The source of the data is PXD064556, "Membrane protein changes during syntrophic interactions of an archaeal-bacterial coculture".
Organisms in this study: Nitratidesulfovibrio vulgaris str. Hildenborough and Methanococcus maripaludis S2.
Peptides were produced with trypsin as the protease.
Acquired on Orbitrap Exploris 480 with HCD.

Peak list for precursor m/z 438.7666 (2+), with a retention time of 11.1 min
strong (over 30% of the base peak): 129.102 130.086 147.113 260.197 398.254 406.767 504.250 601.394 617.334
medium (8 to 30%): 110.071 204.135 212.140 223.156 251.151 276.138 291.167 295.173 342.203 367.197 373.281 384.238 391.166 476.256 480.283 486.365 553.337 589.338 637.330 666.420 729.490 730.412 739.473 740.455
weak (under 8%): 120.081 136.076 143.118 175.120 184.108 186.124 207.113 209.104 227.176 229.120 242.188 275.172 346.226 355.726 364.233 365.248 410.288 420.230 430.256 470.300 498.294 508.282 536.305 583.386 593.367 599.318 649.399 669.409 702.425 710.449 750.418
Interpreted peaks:
| m/z | ion |
|---|---|
| 147.113 | y(1) |
| 129.102 | y(1)-H2O |
| 406.767 | p-CH4SO 2+ |
| 617.334 | b(5) |
| 601.394 | y(5) |
| 130.086 | y(1)-NH3 |
| 504.250 | b(4) |
| 260.197 | y(2) |
| 391.166 | b(3) |
| 589.338 | a(5) |
| 212.140 | b(2)-CH4SO |
| 342.203 | int DII |
| 486.365 | y(4) |
| 729.490 | y(6) |
| 730.412 | b(6) |
| 553.337 | b(5)-CH4SO |
| 276.138 | b(2) |
| 373.281 | y(3) |
| 666.420 | b(6)-CH4SO |
| 476.256 | a(4) |
| 227.176 | int II |
| 229.120 | int DI |
| 242.188 | y(2)-H2O |
| 599.318 | b(5)-H2O |
| 430.256 | p-NH3 2+ |
| 470.300 | int KDII |
| 702.425 | a(6) |
| 365.248 | y(6) 2+ |
| 583.386 | y(5)-H2O |
Candidates:
#1 M[Oxidation]KDIIIK	50%
#2 M[Oxidation]KDLIIK	50%
I/L variants: identical fragment masses.
Observed mass: 875.519 Da